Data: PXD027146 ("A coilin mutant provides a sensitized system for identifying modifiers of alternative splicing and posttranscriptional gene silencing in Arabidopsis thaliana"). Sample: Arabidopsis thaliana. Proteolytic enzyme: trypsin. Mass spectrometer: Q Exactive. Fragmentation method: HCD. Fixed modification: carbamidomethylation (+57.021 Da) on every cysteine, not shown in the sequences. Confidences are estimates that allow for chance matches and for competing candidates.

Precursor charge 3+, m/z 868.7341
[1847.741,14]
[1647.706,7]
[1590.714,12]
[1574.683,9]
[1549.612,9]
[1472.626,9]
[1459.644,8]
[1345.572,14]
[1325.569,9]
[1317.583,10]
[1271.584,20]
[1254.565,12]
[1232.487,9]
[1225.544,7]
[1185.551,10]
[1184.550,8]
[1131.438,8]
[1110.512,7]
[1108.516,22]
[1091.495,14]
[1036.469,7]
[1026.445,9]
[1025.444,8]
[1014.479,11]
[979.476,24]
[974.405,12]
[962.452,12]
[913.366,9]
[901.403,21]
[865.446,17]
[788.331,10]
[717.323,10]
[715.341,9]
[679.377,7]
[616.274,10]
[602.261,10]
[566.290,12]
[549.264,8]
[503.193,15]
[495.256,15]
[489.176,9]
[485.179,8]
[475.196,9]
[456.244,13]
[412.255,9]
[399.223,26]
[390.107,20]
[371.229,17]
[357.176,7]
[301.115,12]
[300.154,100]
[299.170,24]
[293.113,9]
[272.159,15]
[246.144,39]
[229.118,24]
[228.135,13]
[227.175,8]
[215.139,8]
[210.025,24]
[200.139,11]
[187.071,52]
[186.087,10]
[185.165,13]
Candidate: not identified